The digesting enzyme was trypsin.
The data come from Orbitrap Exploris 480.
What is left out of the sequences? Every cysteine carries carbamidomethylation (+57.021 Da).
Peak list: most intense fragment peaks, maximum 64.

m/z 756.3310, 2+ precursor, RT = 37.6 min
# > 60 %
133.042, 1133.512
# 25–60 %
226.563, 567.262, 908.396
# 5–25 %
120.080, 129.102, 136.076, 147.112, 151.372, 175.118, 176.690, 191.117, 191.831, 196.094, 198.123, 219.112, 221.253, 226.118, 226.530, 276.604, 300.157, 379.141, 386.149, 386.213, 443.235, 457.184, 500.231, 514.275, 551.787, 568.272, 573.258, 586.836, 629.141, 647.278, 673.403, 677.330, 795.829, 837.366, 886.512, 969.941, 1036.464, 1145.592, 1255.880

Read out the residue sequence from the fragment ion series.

Precursor: m/z 756.3310; charge: 2+; neutral mass: 1510.647 Da.

The y series is read from the C-terminus and starts from water plus a proton (19.018):
y1 175.118: +156.100 = R
y(n) 386.213: +211.095 = perhaps N + P (order unknown)
y(n) 443.235: +57.022 = G
y(n) 514.275: +71.040 = A
y(n) 677.330: +163.055 = Y
y(n) 837.366: +160.036 = C(+57.02)
y(n) 908.396: +71.030 = A
y(n) 1036.464: +128.068 = Q
y(n) 1133.512: +97.048 = P
Subtracting the last y ion from MH+: 378.14 = an unresolved gap

The b series is read from the N-terminus and starts from a proton (1.007):
b2 219.112: +218.105 = perhaps A + F (order unknown)
b3 379.141: +160.029 = C(+57.02)

Result: [218.105]CPQACYAG[211.095]R, incomplete where a mass is shown.

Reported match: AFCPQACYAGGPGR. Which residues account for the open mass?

AF accounts for the 218.105 gap (calc. 218.106).
GPG accounts for the 211.095 gap (calc. 211.096).
Total: 1510.645 Da calculated, 1510.647 Da from the precursor.

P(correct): 99%
Peak annotations:
- 120.080: imm. F
- 133.042: imm. C(cam)
- 136.076: imm. Y
- 175.118: y1
- 191.117: a2
- 198.123: internal PQ-CO
- 219.112: b2
- 226.118: internal PQ
- 379.141: b3
- 386.149: internal CPQ
- 386.213: y4
- 443.235: y5
- 457.184: internal CPQA
- 514.275: y6
- 567.262: y11(2+)
- 647.278: y12(2+)
- 677.330: y7
- 837.366: y8
- 908.396: y9
- 1036.464: y10
- 1133.512: y11